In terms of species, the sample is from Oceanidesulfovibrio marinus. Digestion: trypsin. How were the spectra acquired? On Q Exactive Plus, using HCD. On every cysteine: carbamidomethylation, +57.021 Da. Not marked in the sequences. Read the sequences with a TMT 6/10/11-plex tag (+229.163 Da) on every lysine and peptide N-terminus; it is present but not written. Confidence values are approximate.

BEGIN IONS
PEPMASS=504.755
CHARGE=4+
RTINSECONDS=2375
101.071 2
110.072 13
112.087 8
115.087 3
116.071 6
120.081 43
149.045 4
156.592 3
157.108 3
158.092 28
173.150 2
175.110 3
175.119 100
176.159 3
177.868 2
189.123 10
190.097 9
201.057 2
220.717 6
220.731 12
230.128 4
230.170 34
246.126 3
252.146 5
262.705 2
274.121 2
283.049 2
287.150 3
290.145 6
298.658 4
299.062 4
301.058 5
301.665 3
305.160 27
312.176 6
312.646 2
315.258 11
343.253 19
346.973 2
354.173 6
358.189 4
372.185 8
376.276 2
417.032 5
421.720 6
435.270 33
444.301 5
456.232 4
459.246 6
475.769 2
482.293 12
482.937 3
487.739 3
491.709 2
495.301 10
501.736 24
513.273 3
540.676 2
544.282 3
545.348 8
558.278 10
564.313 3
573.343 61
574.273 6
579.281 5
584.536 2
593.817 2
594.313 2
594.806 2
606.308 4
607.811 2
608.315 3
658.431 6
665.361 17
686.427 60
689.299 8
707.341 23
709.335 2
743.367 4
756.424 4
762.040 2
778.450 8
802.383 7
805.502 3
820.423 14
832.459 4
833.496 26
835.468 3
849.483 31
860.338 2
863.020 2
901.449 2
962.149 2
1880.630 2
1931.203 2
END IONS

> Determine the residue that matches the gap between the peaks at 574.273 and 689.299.
Between the peaks lies a gap of 115.026, matching aspartate (D), for which the residue mass is 115.027.

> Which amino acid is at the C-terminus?
R, arginine.

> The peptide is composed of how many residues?
14 residues.

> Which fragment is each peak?
110.072 → H immonium
112.087 → R-NH3 immonium
120.081 → F immonium
156.592 → y2^2+
157.108 → y1-H2O
158.092 → y1-NH3
175.119 → y1
230.128 → y3^2+
230.170 → tag ion
312.176 → y2
372.185 → b4^2+
421.720 → b5^2+
459.246 → y3
501.736 → b6^2+
558.278 → b7^2+
574.273 → y4
606.308 → b3
607.811 → b8^2+
608.315 → b8^2+ iso1
689.299 → y5
743.367 → b4
802.383 → y6
901.449 → y7

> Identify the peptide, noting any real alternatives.
FNDHVCLVLDDFHR
Posterior probability: 99%
Also possible: none in contention

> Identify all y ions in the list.
y1, y2, y3, y4, y5, y6 and y7.

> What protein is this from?
Chromosomal replication initiator protein DnaA (E8L03_14455, A0ABX6NHH5), residues 187 to 200 (not unique: other genes encoding it, 1).